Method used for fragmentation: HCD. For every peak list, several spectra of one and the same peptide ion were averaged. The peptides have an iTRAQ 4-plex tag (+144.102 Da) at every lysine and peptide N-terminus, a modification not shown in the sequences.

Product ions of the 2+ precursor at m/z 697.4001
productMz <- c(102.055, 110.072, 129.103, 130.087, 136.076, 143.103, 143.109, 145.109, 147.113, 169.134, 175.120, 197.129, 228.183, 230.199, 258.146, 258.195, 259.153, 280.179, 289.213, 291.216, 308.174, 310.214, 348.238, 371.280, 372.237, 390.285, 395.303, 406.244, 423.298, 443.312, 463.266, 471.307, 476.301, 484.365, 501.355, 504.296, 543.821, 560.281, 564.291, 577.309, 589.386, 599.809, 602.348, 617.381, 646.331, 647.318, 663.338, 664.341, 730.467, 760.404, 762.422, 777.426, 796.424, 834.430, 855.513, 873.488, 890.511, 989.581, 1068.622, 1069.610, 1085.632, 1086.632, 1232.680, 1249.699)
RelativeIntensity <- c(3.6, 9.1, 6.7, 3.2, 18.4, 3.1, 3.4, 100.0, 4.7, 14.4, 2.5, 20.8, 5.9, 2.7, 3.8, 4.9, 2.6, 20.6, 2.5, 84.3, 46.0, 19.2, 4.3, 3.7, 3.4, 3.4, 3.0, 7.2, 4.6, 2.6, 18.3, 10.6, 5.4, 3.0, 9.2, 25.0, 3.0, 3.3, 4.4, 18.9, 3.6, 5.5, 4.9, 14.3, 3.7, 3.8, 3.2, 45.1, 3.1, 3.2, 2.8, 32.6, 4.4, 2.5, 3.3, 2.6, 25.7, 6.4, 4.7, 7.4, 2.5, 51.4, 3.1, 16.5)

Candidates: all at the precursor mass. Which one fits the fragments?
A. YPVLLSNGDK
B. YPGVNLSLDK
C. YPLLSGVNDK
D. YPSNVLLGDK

A, sequence YPVLLSNGDK.

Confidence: high, 99%
Fragment assignments:
imm. Y 136.08
whole tag 145.11
int PV-CO 169.13
int PV 197.13
a1+ 280.18
y1+ 291.22
b1+ 308.17
int PVL 310.21
y2+ 406.24
int PVLL 423.30
y3+ 463.27
a3+ 476.30
b3+ 504.30
y9++ 543.82
y4-NH3+ 560.28
y4+ 577.31
a4+ 589.39
b4+ 617.38
y5-H2O+ 646.33
y5-NH3+ 647.32
y5+ 664.34
b5+ 730.47
y6-NH3+ 760.40
y6+ 777.43
y7-NH3+ 873.49
y7+ 890.51
y8+ 989.58
y9-H2O+ 1068.62
y9-NH3+ 1069.61
y9+ 1086.63